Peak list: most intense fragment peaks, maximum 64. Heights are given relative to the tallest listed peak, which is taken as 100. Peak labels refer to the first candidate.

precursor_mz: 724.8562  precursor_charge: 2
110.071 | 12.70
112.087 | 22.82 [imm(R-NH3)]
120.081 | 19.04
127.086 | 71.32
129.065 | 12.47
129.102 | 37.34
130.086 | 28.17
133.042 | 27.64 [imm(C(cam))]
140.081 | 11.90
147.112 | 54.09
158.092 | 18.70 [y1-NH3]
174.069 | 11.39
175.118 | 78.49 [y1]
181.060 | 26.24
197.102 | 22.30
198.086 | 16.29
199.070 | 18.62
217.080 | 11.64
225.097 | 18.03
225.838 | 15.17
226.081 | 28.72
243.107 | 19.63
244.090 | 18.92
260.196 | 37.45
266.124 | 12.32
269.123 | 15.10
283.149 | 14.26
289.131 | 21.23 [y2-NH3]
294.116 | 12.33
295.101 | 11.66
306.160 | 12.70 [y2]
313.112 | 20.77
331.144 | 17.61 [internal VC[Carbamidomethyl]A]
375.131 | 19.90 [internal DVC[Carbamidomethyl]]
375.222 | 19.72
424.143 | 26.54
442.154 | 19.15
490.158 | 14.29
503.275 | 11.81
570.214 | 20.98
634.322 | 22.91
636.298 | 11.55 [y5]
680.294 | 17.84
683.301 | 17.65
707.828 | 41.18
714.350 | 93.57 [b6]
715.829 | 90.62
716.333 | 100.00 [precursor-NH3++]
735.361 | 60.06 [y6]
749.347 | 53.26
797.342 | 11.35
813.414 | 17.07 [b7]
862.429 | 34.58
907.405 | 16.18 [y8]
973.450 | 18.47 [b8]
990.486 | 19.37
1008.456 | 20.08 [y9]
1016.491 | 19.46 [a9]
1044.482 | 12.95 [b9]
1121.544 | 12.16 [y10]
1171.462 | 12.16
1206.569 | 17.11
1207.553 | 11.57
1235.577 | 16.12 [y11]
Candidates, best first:
- [Carbamidomethyl]-RNLTGDVC[Carbamidomethyl]AVMR | very likely, 85%
PTMs: carbamidomethylation on the N-terminus and carbamidomethylation on C8 | Molecular formula: C57H101N21O19S2 | Calculated monoisotopic mass: 1447.7024 Da | Error: -3.1 ppm | Intensity explained: 37% | Source protein: SWI/SNF complex subunit SMARCC1 (SMARCC1, Q92922) | Protein positions: 513-524 | Residues the ladder does not order: G5-D6

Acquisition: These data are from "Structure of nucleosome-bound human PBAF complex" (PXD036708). Taxonomy: Homo sapiens. The sample: strain: Expi293F; material: purified recombinant PBAF complex bound to acetylated nucleosome; treatment: DSS cross-linking with ADP-BeF3. The sample was digested using trypsin. Instrument = Q Exactive; fragmentation = HCD.